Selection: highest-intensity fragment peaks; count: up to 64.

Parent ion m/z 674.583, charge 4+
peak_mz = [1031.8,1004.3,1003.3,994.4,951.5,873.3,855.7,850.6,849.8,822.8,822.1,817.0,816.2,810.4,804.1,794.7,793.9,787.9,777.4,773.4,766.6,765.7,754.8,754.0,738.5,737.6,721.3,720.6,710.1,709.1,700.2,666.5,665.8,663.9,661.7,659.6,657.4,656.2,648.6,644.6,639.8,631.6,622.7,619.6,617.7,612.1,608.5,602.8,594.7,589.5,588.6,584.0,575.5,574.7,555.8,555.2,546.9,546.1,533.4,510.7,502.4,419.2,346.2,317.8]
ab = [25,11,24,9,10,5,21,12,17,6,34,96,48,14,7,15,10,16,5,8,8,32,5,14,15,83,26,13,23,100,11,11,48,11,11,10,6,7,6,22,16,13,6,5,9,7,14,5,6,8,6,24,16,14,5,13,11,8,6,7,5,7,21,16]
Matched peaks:
mz,ion
317.8,y5++
644.6,y11++
709.1,y12++ +E
765.7,y13++ +I
816.2,y14++ +T
822.1,b6
951.5,b7 +E
533.4,b8++ +N
584.0,b9++ +T
804.1,b13++
1031.8,b17++
Likeliest peptide: (cam)-MTFKQEENTIEVVRPSDSKEDR, 0.25 or MTFK(cam)QEENTIEVVRPSDSKEDR, 0.20 or MTFKQE(cam)ENTIEVVRPSDSKEDR, 0.10 or M(cam)TFKQEENTIEVVRPSDSKEDR, 0.10
The doubt is over which residue is modified.
Precursor neutral mass: 2694.303 Da

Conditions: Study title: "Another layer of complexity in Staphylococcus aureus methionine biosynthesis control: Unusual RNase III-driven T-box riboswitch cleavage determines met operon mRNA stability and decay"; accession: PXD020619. Sampled organism(s): Staphylococcus aureus subsp. aureus str. Newman. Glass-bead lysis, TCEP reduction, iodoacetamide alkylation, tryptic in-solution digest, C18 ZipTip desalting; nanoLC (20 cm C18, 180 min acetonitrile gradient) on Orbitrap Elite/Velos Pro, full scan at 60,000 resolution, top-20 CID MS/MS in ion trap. Recorded for this sample: strain: Newman; material: cells; medium: chemically defined medium without methionine; treatment: methionine addition after methionine deprivation; dose: 10 mM methionine; time: 240 min after methionine addition; method: Orbitrap Elite, label-free. Protein digestion was performed with trypsin. Fragmentation method: CID. Fragment m/z values are accurate only to about 0.5.